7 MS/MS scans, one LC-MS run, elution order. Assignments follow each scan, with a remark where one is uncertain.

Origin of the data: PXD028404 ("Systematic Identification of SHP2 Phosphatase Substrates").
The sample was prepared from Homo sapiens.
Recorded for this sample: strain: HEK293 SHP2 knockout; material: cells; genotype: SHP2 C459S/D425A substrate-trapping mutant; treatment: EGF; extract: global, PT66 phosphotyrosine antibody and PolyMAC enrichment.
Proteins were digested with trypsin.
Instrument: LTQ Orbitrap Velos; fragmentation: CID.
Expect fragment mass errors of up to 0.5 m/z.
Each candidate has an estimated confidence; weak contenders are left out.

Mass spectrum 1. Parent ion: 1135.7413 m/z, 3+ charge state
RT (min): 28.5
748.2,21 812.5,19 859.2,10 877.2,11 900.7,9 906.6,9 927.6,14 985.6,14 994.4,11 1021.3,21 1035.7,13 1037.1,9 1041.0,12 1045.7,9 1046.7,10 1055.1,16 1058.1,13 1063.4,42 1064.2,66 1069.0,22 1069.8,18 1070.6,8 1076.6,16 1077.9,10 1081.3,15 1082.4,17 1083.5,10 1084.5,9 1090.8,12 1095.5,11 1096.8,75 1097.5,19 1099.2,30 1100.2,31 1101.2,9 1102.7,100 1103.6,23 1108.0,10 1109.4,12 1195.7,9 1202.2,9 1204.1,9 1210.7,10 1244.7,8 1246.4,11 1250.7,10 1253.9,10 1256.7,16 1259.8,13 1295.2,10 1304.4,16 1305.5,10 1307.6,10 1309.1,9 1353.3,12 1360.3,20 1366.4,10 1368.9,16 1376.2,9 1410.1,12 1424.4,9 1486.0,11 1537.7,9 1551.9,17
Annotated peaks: 1021.3 (y9); 1366.4 (y12 +DDD); 812.5 (y14 2+ +EK); 927.6 (y16 2+ +TE); 906.6 (b16-H3PO4 2+ or y8); 1102.7 (p-H3PO4 3+)
Leading candidate: ALEQQEAESDS[+79.9663]S[+79.9663]DTEEKDDDDDDEEDVGK isolated at M+2
Match probability: 0.45
Other contenders: ALEQQEAES[+79.9663]DS[+79.9663]SDTEEKDDDDDDEEDVGK isolated at M+2, 0.10; ALEQQEAES[+79.9663]DSS[+79.9663]DTEEKDDDDDDEEDVGK isolated at M+2, 0.10; ALEQQEAESDSS[+79.9663]DT[+79.9663]EEKDDDDDDEEDVGK isolated at M+2, 0.10
Localization is not certain.

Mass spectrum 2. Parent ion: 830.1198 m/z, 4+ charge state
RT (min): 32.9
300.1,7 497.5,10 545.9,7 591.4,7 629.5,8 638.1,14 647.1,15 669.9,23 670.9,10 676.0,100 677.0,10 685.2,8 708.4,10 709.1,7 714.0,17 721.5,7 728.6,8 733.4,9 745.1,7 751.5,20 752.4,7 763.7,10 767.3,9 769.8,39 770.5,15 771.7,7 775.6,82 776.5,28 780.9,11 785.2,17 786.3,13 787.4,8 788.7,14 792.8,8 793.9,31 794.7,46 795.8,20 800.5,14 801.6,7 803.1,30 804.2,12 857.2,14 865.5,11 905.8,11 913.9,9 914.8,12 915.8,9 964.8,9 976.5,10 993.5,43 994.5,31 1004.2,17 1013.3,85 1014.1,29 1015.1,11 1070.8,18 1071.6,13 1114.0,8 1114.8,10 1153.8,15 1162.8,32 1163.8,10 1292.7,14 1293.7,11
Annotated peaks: 685.2 (y12 2+); 857.2 (y14 2+ +TY[+79.9663]); 913.9 (y15 2+ +N); 964.8 (y16 2+ +T); 1013.3 (y17 2+ +P); 676.0 (y17 3+); 1070.8 (y18 2+ +D); 1114.0 (y19 2+ +S); 1162.8 (y20 2+ +P); 775.6 (y20 3+); 751.5 (b6); 865.5 (b7 +N); 993.5 (b8 +Q); 497.5 (b8 2+); 545.9 (b9 2+ +P); 1292.7 (b11 +SD); 647.1 (b11 2+); 803.1 (b14 2+ +PTN); 733.4 (b6-H2O); 793.9 (b14-H2O 2+); 752.4 (b6 iso1); 994.5 (b8 iso1); 1293.7 (b11 iso1)
Leading candidate: LEEHLENQPSDPTNTY[+79.9663]ARPAEPVEEENK isolated at M+1
Match probability: 0.70
Other contenders: LEEHLENQPSDPTNT[+79.9663]YARPAEPVEEEN[+0.9840]K, 0.10

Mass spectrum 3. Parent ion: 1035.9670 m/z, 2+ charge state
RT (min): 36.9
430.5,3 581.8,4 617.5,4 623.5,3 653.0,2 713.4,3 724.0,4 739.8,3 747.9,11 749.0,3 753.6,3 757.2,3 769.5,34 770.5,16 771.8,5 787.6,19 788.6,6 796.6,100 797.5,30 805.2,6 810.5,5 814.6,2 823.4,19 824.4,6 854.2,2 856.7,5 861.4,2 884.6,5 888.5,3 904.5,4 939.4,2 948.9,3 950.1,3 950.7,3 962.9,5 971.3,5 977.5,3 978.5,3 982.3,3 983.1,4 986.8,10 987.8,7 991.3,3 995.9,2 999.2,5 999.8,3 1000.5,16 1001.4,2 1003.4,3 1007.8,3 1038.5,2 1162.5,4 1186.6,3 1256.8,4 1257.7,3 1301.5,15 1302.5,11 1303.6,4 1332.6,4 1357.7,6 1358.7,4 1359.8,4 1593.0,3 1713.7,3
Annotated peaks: 430.5 (y4); 769.5 (y7 +PNQ); 884.6 (y8 +D); 1357.7 (y11 +TY[+79.9663]E); 747.9 (y12 2+ +H); 796.6 (y13 2+ +P); 854.2 (y14 2+ +D); 713.4 (b6); 814.6 (b7 +T); 1186.6 (b9 +Y[+79.9663]E); 1301.5 (b10 +D); 787.6 (y13-H2O 2+); 770.5 (y7 iso1); 1302.5 (b10 iso1); 1358.7 (y11 iso1)
Leading candidate: TYVDPHTY[+79.9663]EDPNQAVLK isolated at M+1
Match probability: 0.85
Other contenders: TYVDPHTY[+79.9663]EDPN[+0.9840]QAVLK, 0.10
A deamidated peptide is hard to tell from a heavier isotope of the unmodified one.
Calculated monoisotopic mass: 2068.9143 Da; Cleavages seen: 8 of 16; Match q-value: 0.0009; Species: Homo sapiens

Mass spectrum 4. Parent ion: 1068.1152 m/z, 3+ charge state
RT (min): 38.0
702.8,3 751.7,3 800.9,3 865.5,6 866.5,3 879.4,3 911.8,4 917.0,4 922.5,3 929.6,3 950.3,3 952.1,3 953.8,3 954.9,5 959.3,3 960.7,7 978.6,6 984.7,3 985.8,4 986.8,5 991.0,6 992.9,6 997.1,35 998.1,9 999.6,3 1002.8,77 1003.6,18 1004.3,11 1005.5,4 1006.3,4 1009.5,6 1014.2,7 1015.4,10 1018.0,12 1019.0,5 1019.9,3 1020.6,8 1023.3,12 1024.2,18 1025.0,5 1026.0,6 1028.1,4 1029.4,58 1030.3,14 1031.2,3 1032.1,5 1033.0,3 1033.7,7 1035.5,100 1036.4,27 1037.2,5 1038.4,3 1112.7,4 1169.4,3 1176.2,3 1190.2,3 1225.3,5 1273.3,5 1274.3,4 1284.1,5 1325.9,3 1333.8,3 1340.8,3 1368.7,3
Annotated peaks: none
Leading candidate: unassigned

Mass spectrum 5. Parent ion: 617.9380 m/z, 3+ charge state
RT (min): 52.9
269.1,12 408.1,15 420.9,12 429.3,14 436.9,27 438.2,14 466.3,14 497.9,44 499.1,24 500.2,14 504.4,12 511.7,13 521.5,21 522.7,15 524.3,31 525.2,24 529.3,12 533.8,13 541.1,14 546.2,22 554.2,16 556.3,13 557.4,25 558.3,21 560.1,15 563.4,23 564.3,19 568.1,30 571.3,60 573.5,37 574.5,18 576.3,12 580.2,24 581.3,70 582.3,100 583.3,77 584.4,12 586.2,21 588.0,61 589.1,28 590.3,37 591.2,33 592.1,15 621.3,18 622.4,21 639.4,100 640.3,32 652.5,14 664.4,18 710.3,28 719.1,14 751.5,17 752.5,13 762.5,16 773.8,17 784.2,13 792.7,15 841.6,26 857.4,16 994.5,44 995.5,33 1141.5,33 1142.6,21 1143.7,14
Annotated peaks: 524.3 (y4); 639.4 (y5 +D); 710.3 (y6 +A); 857.4 (y7 +F); 429.3 (y7 2+); 466.3 (b5); 652.5 (b7 +GE); 751.5 (b8 +V); 994.5 (b9 +Y[+79.9663]); 497.9 (b9 2+); 1141.5 (b10 +F); 571.3 (b10 2+); 664.4 (b12 2+ +AD); 621.3 (y5-H2O); 640.3 (y5 iso1); 995.5 (b9 iso1); 1142.6 (b10 iso1)
Leading candidate: APVPTGEVY[+79.9663]FADSFDR isolated at M+1
Match probability: 0.98
Calculated monoisotopic mass: 1849.7924 Da; Cleavages seen: 7 of 15; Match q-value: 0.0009; Species: Homo sapiens

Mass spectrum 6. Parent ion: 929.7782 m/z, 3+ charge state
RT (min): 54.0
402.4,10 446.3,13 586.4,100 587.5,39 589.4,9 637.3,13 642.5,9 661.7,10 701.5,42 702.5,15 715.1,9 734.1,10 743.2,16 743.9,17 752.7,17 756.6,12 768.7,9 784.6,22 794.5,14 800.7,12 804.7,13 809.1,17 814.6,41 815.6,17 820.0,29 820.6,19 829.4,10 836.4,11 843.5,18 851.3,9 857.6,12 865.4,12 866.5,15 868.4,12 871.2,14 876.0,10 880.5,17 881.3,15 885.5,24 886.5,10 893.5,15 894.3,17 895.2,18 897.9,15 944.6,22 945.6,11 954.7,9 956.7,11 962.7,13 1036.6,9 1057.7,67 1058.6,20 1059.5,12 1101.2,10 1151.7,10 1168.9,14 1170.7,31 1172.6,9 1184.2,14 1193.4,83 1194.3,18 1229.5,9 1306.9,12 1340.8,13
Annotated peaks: 701.5 (y6); 814.6 (y7 +I); 1170.7 (y9 +IY[+79.9663]); 642.5 (y10 2+ +L); 1340.8 (y11 +G); 962.7 (b11); 752.7 (b18 2+); 809.1 (b19 2+ +L); 1306.9 (b27 2+); 843.5 (b10-H2O); 944.6 (b11-H2O); 402.4 (y3 or b5); 586.4 (b7 or y5); 1057.7 (y20 2+ or y8); 1101.2 (y21 2+ or b23 2+); 1184.2 (b25-H2O 2+ or y23-H2O 2+); 1193.4 (y23 2+ or b25 2+); 702.5 (y6 iso1); 815.6 (y7 iso1); 945.6 (b11-H2O iso1)
Leading candidate: AASTAPSSTSTPAASSAGLIY[+79.9663]IDPSNLR isolated at M+1
Match probability: 0.90
Calculated monoisotopic mass: 2785.3171 Da; Cleavages seen: 7 of 27; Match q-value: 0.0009; Species: Homo sapiens

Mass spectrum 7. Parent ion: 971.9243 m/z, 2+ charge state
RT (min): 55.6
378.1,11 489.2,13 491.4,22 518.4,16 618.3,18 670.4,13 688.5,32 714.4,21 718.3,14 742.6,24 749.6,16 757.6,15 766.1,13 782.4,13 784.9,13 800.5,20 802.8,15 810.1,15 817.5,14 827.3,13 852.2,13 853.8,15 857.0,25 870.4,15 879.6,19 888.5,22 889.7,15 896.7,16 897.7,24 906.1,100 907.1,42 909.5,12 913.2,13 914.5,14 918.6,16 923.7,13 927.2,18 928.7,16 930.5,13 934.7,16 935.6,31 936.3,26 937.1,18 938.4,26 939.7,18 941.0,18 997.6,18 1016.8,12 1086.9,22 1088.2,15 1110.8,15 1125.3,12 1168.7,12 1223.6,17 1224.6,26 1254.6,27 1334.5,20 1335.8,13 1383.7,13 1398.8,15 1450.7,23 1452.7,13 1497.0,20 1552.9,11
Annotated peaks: 688.5 (y6); 817.5 (y7 +E); 888.5 (y8 +A); 1254.6 (b12); 1383.7 (b13 +E); 670.4 (y6-H2O); 800.5 (y7-NH3); 870.4 (y8-H2O); 1398.8 (b14-H3PO4); 889.7 (y8 iso1)
Leading candidate: ITVNGDS[+79.9663]SAEAEELANEI isolated at M+1
Match probability: 0.40
Other contenders: ITVNGDSS[+79.9663]AEAEELANEI isolated at M+1, 0.30; IT[+79.9663]VNGDSSAEAEELANEI isolated at M+1, 0.15
Localization is not certain.
Species: Homo sapiens